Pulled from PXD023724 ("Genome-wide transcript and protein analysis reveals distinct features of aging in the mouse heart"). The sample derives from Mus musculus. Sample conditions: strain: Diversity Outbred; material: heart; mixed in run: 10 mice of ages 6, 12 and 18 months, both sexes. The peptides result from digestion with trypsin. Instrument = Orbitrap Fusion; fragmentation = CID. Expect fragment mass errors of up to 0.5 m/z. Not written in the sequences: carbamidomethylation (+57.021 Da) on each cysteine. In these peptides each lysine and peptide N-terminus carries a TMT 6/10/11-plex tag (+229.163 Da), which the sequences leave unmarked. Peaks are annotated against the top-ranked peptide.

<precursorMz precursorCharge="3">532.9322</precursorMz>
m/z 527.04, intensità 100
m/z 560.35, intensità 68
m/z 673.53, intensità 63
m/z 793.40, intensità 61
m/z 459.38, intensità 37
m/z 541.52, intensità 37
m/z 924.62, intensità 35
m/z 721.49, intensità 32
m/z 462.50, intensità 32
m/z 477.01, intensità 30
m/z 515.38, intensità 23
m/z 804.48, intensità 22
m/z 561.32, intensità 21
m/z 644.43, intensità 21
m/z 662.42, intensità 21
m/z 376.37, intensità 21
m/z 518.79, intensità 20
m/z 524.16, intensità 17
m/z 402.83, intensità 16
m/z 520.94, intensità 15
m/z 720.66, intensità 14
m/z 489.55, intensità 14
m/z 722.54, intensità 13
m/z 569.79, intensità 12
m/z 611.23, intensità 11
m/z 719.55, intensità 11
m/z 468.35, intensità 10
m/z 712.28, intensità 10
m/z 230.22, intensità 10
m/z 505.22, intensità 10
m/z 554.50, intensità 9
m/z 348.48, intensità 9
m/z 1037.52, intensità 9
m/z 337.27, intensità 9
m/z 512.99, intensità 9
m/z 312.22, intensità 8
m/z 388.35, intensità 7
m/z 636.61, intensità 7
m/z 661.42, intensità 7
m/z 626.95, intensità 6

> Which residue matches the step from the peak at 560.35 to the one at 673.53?
Delta = 113.18; match: leucine or isoleucine (L/I) (residue mass 113.08).

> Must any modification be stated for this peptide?
No modifications to list.

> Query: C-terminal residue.
R, that is, arginine.

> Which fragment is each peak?
m/z 527.04: precursor-H2O+++
m/z 560.35: y4
m/z 673.53: y5
m/z 793.40: b5
m/z 459.38: y3
m/z 924.62: b6
m/z 462.50: b6++
m/z 804.48: y6
m/z 644.43: b4-H2O
m/z 662.42: b4
m/z 518.79: y8++
m/z 402.83: y6++
m/z 569.79: b8++
m/z 468.35: y7++
m/z 712.28: b10++
m/z 230.22: y3++
m/z 1037.52: b7
m/z 337.27: y5++
m/z 312.22: y2
m/z 388.35: b5-H2O++

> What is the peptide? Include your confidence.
{"AMETMMLTFHR": 0.99}

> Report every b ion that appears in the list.
b4, b5, b6, b7, b8 and b10.

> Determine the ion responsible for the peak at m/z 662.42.
m/z: 662.42 | Ion: b4 | Description: the first 4 residues (AMET), charge 1+

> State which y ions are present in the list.
y2, y3, y4, y5, y6, y7 and y8.